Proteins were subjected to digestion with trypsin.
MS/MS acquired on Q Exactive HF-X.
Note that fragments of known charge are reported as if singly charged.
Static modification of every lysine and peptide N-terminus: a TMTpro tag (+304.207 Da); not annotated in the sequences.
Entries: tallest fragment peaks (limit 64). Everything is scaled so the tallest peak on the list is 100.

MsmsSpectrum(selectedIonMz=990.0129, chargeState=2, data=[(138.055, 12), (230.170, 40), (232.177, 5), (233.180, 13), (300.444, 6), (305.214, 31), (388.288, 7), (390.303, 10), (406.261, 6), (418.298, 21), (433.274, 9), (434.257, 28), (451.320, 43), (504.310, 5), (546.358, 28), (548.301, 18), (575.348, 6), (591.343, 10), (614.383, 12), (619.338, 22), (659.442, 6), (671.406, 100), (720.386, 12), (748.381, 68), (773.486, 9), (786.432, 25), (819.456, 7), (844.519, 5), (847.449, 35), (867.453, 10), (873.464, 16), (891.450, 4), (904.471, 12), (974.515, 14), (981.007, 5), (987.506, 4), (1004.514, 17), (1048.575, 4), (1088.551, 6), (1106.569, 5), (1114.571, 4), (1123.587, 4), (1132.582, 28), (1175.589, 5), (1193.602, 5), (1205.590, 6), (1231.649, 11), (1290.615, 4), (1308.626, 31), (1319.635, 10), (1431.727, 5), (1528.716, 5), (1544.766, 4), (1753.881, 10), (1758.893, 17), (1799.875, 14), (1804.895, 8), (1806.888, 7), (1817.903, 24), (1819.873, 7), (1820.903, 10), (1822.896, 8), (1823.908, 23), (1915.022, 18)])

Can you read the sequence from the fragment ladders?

The precursor appears at m/z 990.0129 with charge 2+; its neutral mass is 1978.011 Da.

With water plus a proton (19.018) as the starting point, the y ladder from the C-terminus reads:
y1 451.320: +432.302 = K(+304.21)
y2 614.383: +163.063 = Y
y3 671.406: +57.023 = G
y4 786.432: +115.026 = tentatively D
y5 873.464: +87.032 = S
y6 974.515: +101.051 = T
y8 1132.582: +158.067 = tentatively A + S, or G + T, order unknown
y9 1231.649: +99.067 = V
y11 1431.727: +200.078 = tentatively A + E, or C + P, order unknown
Remaining mass between the last y ion and MH+: 547.29 = tentatively D + Q, or E + N, or G + W, after taking off the terminal +304.21, order unknown

b series, reading in from the N-terminus, initial value a proton (1.007):
b1 434.257: +433.250 = E with the terminal +304.21
b2 548.301: +114.044 = N
b3 619.338: +71.037 = A
b4 748.381: +129.043 = E
b5 847.449: +99.068 = V
b6 904.471: +57.022 = G
b8 1106.569: +202.098 = tentatively T + T
b9 1193.602: +87.033 = S
b10 1308.626: +115.024 = tentatively D
b12 1528.716: +220.090 = tentatively G + Y, order unknown
Remainder from the last b ion to MH+ minus water: 432.29 = K(+304.21)

Joining the ladders at b 904.471 and y 974.515: 101.04 = T

What the steps support is ENAEVGTTS[115.024 Da]GYK; they leave the rest open.

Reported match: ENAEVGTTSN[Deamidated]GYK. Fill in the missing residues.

N[Deamidated] accounts for the 115.024 gap (calc. 115.027).
Whole peptide: calculated 1978.014 Da, measured 1978.011.

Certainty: 0.99
Ions assigned:
mz,ion
451.320,y1
614.383,y2
671.406,y3
786.432,y4
873.464,y5
974.515,y6
1132.582,y8
1231.649,y9
1431.727,y11
434.257,b1
548.301,b2
619.338,b3
748.381,b4
847.449,b5
904.471,b6
1106.569,b8
1193.602,b9
1308.626,b10
1528.716,b12
1114.571,y8-H2O
987.506,b7-H2O
1088.551,b8-H2O
1175.589,b9-H2O
1290.615,b10-H2O
406.261,a1
591.343,a3
720.386,a4
819.456,a5
981.007,precursor-H2O++
305.214,cleaved tag